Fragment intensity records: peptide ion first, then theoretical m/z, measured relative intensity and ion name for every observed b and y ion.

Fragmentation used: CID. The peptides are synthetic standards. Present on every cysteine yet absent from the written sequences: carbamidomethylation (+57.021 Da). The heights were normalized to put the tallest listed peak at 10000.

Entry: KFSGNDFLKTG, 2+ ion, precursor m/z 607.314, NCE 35
m/z=177.087 | rel_int=400 | annotation=y2
m/z=276.171 | rel_int=500 | annotation=b2
m/z=305.182 | rel_int=1500 | annotation=y3
m/z=398.685 | rel_int=100 | annotation=b7 2+
m/z=418.266 | rel_int=300 | annotation=y4
m/z=455.227 | rel_int=100 | annotation=b8 2+
m/z=519.274 | rel_int=1000 | annotation=b9 2+
m/z=534.267 | rel_int=400 | annotation=b5
m/z=543.267 | rel_int=500 | annotation=y10 2+
m/z=565.334 | rel_int=2100 | annotation=y5
m/z=569.798 | rel_int=7300 | annotation=b10 2+
m/z=649.294 | rel_int=2800 | annotation=b6
m/z=680.361 | rel_int=400 | annotation=y6
m/z=796.362 | rel_int=1400 | annotation=b7
m/z=851.426 | rel_int=400 | annotation=y8
m/z=909.446 | rel_int=10000 | annotation=b8
m/z=938.458 | rel_int=2400 | annotation=y9
m/z=1037.542 | rel_int=4299 | annotation=b9
m/z=1085.526 | rel_int=3101 | annotation=y10

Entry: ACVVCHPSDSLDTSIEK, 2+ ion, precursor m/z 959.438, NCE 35
m/z=331.143 | rel_int=400 | annotation=b3
m/z=389.239 | rel_int=200 | annotation=y3
m/z=430.212 | rel_int=300 | annotation=b4
m/z=476.271 | rel_int=300 | annotation=y4
m/z=577.319 | rel_int=2000 | annotation=y5
m/z=590.242 | rel_int=400 | annotation=b5
m/z=664.820 | rel_int=300 | annotation=y12 2+
m/z=671.282 | rel_int=100 | annotation=b12 2+
m/z=692.346 | rel_int=400 | annotation=y6
m/z=721.806 | rel_int=200 | annotation=b13 2+
m/z=727.301 | rel_int=3401 | annotation=b6
m/z=744.835 | rel_int=1100 | annotation=y13 2+
m/z=765.322 | rel_int=100 | annotation=b14 2+
m/z=794.370 | rel_int=1000 | annotation=y14 2+
m/z=805.430 | rel_int=200 | annotation=y7
m/z=824.354 | rel_int=300 | annotation=b7
m/z=843.904 | rel_int=1000 | annotation=y15 2+
m/z=886.385 | rel_int=300 | annotation=b16 2+
m/z=892.462 | rel_int=2500 | annotation=y8
m/z=911.386 | rel_int=200 | annotation=b8
m/z=923.919 | rel_int=300 | annotation=y16 2+
m/z=1007.489 | rel_int=300 | annotation=y9
m/z=1026.413 | rel_int=2100 | annotation=b9
m/z=1094.521 | rel_int=800 | annotation=y10
m/z=1113.445 | rel_int=200 | annotation=b10
m/z=1191.574 | rel_int=10000 | annotation=y11
m/z=1226.529 | rel_int=400 | annotation=b11
m/z=1328.633 | rel_int=2200 | annotation=y12
m/z=1341.556 | rel_int=3101 | annotation=b12
m/z=1442.604 | rel_int=400 | annotation=b13
m/z=1488.663 | rel_int=1300 | annotation=y13
m/z=1529.636 | rel_int=300 | annotation=b14
m/z=1587.732 | rel_int=500 | annotation=y14
m/z=1642.720 | rel_int=800 | annotation=b15
m/z=1686.800 | rel_int=100 | annotation=y15
m/z=1771.763 | rel_int=500 | annotation=b16

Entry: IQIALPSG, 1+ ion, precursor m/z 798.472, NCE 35
m/z=242.150 | rel_int=300 | annotation=b2
m/z=260.124 | rel_int=300 | annotation=y3
m/z=355.234 | rel_int=500 | annotation=b3
m/z=373.208 | rel_int=300 | annotation=y4
m/z=426.271 | rel_int=2100 | annotation=b4
m/z=444.245 | rel_int=200 | annotation=y5
m/z=539.355 | rel_int=10000 | annotation=b5
m/z=557.329 | rel_int=500 | annotation=y6
m/z=636.408 | rel_int=300 | annotation=b6
m/z=685.388 | rel_int=400 | annotation=y7
m/z=723.440 | rel_int=500 | annotation=b7

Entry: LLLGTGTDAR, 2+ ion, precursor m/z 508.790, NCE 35
m/z=227.175 | rel_int=4500 | annotation=b2
m/z=246.156 | rel_int=2200 | annotation=y2
m/z=340.259 | rel_int=1400 | annotation=b3
m/z=361.183 | rel_int=300 | annotation=y3
m/z=395.706 | rel_int=2800 | annotation=y8 2+
m/z=397.281 | rel_int=600 | annotation=b4
m/z=452.248 | rel_int=400 | annotation=y9 2+
m/z=462.231 | rel_int=400 | annotation=y4
m/z=498.329 | rel_int=1200 | annotation=b5
m/z=519.252 | rel_int=2500 | annotation=y5
m/z=555.350 | rel_int=200 | annotation=b6
m/z=620.300 | rel_int=1500 | annotation=y6
m/z=677.321 | rel_int=5698 | annotation=y7
m/z=771.425 | rel_int=1500 | annotation=b8
m/z=790.405 | rel_int=10000 | annotation=y8
m/z=903.489 | rel_int=200 | annotation=y9

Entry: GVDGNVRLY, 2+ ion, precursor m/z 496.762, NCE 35
m/z=157.097 | rel_int=1300 | annotation=b2
m/z=182.081 | rel_int=2000 | annotation=y1
m/z=272.124 | rel_int=1200 | annotation=b3
m/z=295.165 | rel_int=2400 | annotation=y2
m/z=329.146 | rel_int=400 | annotation=b4
m/z=406.225 | rel_int=1400 | annotation=b8 2+
m/z=418.717 | rel_int=5098 | annotation=y7 2+
m/z=443.188 | rel_int=700 | annotation=b5
m/z=451.266 | rel_int=5898 | annotation=y3
m/z=468.251 | rel_int=300 | annotation=y8 2+
m/z=542.257 | rel_int=1500 | annotation=b6
m/z=550.335 | rel_int=3799 | annotation=y4
m/z=664.378 | rel_int=1400 | annotation=y5
m/z=698.358 | rel_int=2800 | annotation=b7
m/z=721.399 | rel_int=2800 | annotation=y6
m/z=811.442 | rel_int=3701 | annotation=b8
m/z=836.426 | rel_int=10000 | annotation=y7

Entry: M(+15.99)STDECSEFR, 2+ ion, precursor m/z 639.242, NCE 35
m/z=235.075 | rel_int=3171 | annotation=b2
m/z=322.187 | rel_int=6587 | annotation=y2
m/z=336.122 | rel_int=488 | annotation=b3
m/z=451.149 | rel_int=4634 | annotation=b4
m/z=471.685 | rel_int=732 | annotation=y7 2+
m/z=522.209 | rel_int=1219 | annotation=y8 2+
m/z=538.262 | rel_int=6587 | annotation=y4
m/z=580.192 | rel_int=2439 | annotation=b5
m/z=698.293 | rel_int=10000 | annotation=y5
m/z=740.223 | rel_int=975 | annotation=b6
m/z=827.335 | rel_int=6343 | annotation=y6
m/z=942.362 | rel_int=9512 | annotation=y7
m/z=956.297 | rel_int=1708 | annotation=b8
m/z=1043.410 | rel_int=7559 | annotation=y8
m/z=1103.366 | rel_int=975 | annotation=b9
m/z=1130.442 | rel_int=1464 | annotation=y9

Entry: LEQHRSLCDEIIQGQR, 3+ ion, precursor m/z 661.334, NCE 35
m/z=243.134 | rel_int=312 | annotation=b2
m/z=301.174 | rel_int=312 | annotation=y5 2+
m/z=332.680 | rel_int=156 | annotation=b5 2+
m/z=360.199 | rel_int=1719 | annotation=y3
m/z=371.193 | rel_int=312 | annotation=b3
m/z=376.196 | rel_int=469 | annotation=b6 2+
m/z=432.738 | rel_int=781 | annotation=b7 2+
m/z=488.258 | rel_int=3281 | annotation=y4
m/z=508.251 | rel_int=312 | annotation=b4
m/z=512.753 | rel_int=1250 | annotation=b8 2+
m/z=559.767 | rel_int=312 | annotation=y9 2+
m/z=570.267 | rel_int=3125 | annotation=b9 2+
m/z=601.342 | rel_int=5156 | annotation=y5
m/z=616.309 | rel_int=312 | annotation=y10 2+
m/z=634.788 | rel_int=10000 | annotation=b10 2+
m/z=691.330 | rel_int=6406 | annotation=b11 2+
m/z=714.426 | rel_int=1719 | annotation=y6
m/z=737.875 | rel_int=2188 | annotation=y12 2+
m/z=747.872 | rel_int=3125 | annotation=b12 2+
m/z=751.385 | rel_int=312 | annotation=b6
m/z=806.405 | rel_int=3438 | annotation=y13 2+
m/z=811.901 | rel_int=2500 | annotation=b13 2+
m/z=840.412 | rel_int=469 | annotation=b14 2+
m/z=843.468 | rel_int=2031 | annotation=y7
m/z=864.469 | rel_int=469 | annotation=b7
m/z=870.434 | rel_int=3906 | annotation=y14 2+
m/z=904.441 | rel_int=781 | annotation=b15 2+
m/z=934.955 | rel_int=781 | annotation=y15 2+
m/z=958.495 | rel_int=781 | annotation=y8
m/z=1024.499 | rel_int=312 | annotation=b8
m/z=1118.526 | rel_int=625 | annotation=y9
m/z=1139.526 | rel_int=156 | annotation=b9
m/z=1268.569 | rel_int=312 | annotation=b10

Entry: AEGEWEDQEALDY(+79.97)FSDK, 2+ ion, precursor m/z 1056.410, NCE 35
m/z=349.172 | rel_int=500 | annotation=y3
m/z=387.151 | rel_int=400 | annotation=b4
m/z=496.240 | rel_int=1899 | annotation=y4
m/z=573.230 | rel_int=800 | annotation=b5
m/z=702.273 | rel_int=900 | annotation=b6
m/z=739.270 | rel_int=2600 | annotation=y5
m/z=770.298 | rel_int=200 | annotation=y12 2+
m/z=817.300 | rel_int=1600 | annotation=b7
m/z=854.297 | rel_int=4800 | annotation=y6
m/z=863.338 | rel_int=2600 | annotation=y13 2+
m/z=927.859 | rel_int=900 | annotation=y14 2+
m/z=945.358 | rel_int=1400 | annotation=b8
m/z=956.370 | rel_int=2400 | annotation=y15 2+
m/z=967.381 | rel_int=4099 | annotation=y7
m/z=1020.891 | rel_int=900 | annotation=y16 2+
m/z=1038.418 | rel_int=10000 | annotation=y8
m/z=1074.401 | rel_int=1000 | annotation=b9
m/z=1145.438 | rel_int=1200 | annotation=b10
m/z=1167.461 | rel_int=1801 | annotation=y9
m/z=1258.522 | rel_int=1600 | annotation=b11
m/z=1295.519 | rel_int=200 | annotation=y10
m/z=1373.549 | rel_int=1200 | annotation=b12
m/z=1410.546 | rel_int=4399 | annotation=y11
m/z=1539.589 | rel_int=1899 | annotation=y12
m/z=1616.579 | rel_int=900 | annotation=b13
m/z=1725.668 | rel_int=1200 | annotation=y13
m/z=1763.647 | rel_int=500 | annotation=b14
m/z=1850.679 | rel_int=200 | annotation=b15
m/z=1965.706 | rel_int=400 | annotation=b16

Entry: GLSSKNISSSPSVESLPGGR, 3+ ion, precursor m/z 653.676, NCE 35
m/z=289.162 | rel_int=100 | annotation=y3
m/z=386.215 | rel_int=10000 | annotation=y4
m/z=407.725 | rel_int=200 | annotation=y8 2+
m/z=473.272 | rel_int=200 | annotation=b5
m/z=481.251 | rel_int=400 | annotation=b10 2+
m/z=499.299 | rel_int=5898 | annotation=y5
m/z=529.777 | rel_int=400 | annotation=b11 2+
m/z=543.283 | rel_int=1400 | annotation=y11 2+
m/z=573.293 | rel_int=500 | annotation=b12 2+
m/z=586.331 | rel_int=3501 | annotation=y6
m/z=587.315 | rel_int=1300 | annotation=b6
m/z=622.828 | rel_int=1899 | annotation=b13 2+
m/z=630.315 | rel_int=900 | annotation=y13 2+
m/z=686.857 | rel_int=200 | annotation=y14 2+
m/z=687.349 | rel_int=2800 | annotation=b14 2+
m/z=700.399 | rel_int=1100 | annotation=b7
m/z=715.373 | rel_int=4199 | annotation=y7
m/z=730.865 | rel_int=1700 | annotation=b15 2+
m/z=787.431 | rel_int=6401 | annotation=b8
m/z=814.442 | rel_int=700 | annotation=y8
m/z=835.933 | rel_int=200 | annotation=b17 2+
m/z=851.442 | rel_int=200 | annotation=y17 2+
m/z=874.463 | rel_int=1300 | annotation=b9
m/z=894.958 | rel_int=700 | annotation=y18 2+
m/z=901.474 | rel_int=500 | annotation=y9
m/z=961.495 | rel_int=3101 | annotation=b10
m/z=998.527 | rel_int=900 | annotation=y10
m/z=1145.580 | rel_int=200 | annotation=b12